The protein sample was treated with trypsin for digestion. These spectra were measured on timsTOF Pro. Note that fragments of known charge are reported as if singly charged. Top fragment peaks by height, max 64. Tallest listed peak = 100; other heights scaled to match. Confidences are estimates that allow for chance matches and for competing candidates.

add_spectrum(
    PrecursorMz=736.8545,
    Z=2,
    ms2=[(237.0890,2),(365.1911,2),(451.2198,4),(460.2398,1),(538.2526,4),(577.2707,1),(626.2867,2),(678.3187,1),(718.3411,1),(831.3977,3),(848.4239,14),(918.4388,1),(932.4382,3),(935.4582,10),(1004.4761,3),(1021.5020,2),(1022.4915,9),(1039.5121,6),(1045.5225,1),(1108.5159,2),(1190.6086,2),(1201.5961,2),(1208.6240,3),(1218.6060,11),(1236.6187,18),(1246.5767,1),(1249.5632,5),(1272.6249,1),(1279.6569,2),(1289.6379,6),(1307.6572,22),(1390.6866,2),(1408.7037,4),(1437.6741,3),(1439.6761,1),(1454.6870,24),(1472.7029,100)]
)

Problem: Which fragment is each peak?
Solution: 237.0890 = y2, 451.2198 = y3, 538.2526 = y4, 1108.5159 = y10, 365.1911 = b3, 577.2707 = b5, 678.3187 = b6, 848.4239 = b8, 935.4582 = b9, 1022.4915 = b10, 1236.6187 = b11, 1307.6572 = b12, 831.3977 = b8-NH3, 1004.4761 = b10-H2O, 1218.6060 = b11-H2O, 1289.6379 = b12-H2O, 1208.6240 = a11, 1279.6569 = a12, 1472.7029 = precursor, 460.2398 = SSK(hib)A internal

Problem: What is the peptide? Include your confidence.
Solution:
1) QVHPDTGISSK(hib)AM(ox): 90%